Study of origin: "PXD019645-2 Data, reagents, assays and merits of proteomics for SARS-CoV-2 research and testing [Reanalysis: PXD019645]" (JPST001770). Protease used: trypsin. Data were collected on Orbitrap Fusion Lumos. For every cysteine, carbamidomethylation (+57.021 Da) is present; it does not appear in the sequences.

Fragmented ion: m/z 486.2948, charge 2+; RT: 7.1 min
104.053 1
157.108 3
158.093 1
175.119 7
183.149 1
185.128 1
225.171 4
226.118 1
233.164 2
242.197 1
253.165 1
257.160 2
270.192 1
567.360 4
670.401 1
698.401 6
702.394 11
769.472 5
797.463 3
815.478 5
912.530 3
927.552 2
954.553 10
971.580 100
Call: RLPTVMVR (high)
Mods: none
Formula: C42H78N14O10S
Calculated monoisotopic mass: 970.5746 Da
Precursor error: +0.5 ppm
Matched intensity: 86%
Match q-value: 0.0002
Neutral mass: 970.575 Da
Residues the ladder does not order: P3-V5
Assignments: 175.12 [y1]; 702.39 [y6]; 815.48 [y7]; 270.19 [b2]; 567.36 [b5]; 698.40 [b6]; 797.46 [b7]; 157.11 [y1-H2O]; 158.09 [y1-NH3]; 257.16 [y2-NH3]; 253.17 [b2-NH3]; 242.20 [a2]; 670.40 [a6]; 769.47 [a7]; 971.58 [precursor]; 104.05 [imm M]